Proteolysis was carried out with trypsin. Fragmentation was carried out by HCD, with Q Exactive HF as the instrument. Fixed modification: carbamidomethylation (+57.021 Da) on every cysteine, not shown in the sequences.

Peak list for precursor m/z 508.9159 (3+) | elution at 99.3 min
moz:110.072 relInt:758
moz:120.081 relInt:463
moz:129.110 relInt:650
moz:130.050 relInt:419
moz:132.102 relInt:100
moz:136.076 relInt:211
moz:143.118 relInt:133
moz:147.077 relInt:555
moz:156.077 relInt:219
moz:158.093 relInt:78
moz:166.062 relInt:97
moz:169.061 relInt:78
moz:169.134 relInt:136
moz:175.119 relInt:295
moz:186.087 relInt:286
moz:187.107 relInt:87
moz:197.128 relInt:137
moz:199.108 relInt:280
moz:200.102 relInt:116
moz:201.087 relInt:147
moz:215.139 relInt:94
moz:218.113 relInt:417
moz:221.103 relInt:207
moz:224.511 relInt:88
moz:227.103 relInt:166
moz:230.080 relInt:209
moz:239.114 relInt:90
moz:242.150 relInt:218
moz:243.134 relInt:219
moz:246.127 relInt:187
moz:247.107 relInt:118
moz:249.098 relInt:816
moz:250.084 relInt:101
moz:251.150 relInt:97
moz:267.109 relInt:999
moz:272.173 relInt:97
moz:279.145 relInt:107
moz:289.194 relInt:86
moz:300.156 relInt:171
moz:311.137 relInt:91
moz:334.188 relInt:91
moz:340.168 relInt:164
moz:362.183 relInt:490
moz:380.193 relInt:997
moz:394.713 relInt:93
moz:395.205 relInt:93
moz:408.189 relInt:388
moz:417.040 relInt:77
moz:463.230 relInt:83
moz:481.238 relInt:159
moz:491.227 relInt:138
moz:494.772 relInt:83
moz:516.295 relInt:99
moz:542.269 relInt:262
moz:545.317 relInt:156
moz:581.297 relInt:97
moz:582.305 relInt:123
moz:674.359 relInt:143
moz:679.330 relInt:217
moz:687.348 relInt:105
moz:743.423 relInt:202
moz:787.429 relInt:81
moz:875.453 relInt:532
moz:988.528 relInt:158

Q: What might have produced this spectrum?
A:
* PEYM[Oxidation]LPVHFYGR, probability 99%

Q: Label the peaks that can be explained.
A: 110.072 (H immonium) | 120.081 (F immonium) | 136.076 (Y immonium) | 158.093 (y1-NH3) | 175.119 (y1) | 199.108 (a2) | 227.103 (b2) | 334.188 (int. PVH) | 340.168 (y5²⁺) | 395.205 (y3) | 494.772 (y8²⁺) | 542.269 (y4) | 679.330 (y5) | 875.453 (y7) | 988.528 (y8)

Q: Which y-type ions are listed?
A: y1, y3, y4, y5, y7 and y8.

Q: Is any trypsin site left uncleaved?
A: Zero missed sites.

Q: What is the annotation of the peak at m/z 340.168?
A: Identity of m/z 340.168: y5²⁺ - the last 5 residues (HFYGR), charge 2+.

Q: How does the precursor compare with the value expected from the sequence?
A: The error is +1.8 ppm relative to the theoretical m/z of 508.9150.